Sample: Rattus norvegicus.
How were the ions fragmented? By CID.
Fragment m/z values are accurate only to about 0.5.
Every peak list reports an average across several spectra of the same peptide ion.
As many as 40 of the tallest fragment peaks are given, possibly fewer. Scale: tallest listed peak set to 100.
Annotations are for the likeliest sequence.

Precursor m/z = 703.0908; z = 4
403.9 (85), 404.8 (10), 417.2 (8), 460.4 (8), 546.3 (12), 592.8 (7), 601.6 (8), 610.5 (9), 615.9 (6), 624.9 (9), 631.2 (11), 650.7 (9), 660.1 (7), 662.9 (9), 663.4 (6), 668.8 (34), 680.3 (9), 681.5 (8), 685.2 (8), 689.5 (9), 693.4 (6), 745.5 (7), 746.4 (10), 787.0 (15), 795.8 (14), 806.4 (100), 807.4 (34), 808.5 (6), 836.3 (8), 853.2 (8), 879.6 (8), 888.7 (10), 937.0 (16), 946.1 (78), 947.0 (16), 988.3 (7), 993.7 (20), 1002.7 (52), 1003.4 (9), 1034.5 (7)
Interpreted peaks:
417.2  y3
546.3  y4
806.4  y6
403.9  y6^2+
460.4  y7^2+
1034.5  y8
610.5  y10^2+
660.1  y11^2+
624.9  b10^2+
746.4  b12^2+
795.8  b13^2+
853.2  b14^2+
888.7  b15^2+
946.1  b16^2+
1002.7  b17^2+
787.0  b13-H2O^2+
879.6  b15-H2O^2+
937.0  b16-H2O^2+
993.7  b17-H2O^2+
807.4  y6 iso1
Candidates:
1. EVEEIDKYLEDQVNADLPYEIER 90%
Chemical formula: C123H189N29O46
Matched intensity: 72%
Source protein: Phosphoenolpyruvate carboxykinase, cytosolic [GTP] (Pck1, P07379)
Order not fixed by the main ion series: E1-E10, D11-Q12, P18-Y19, I21-R23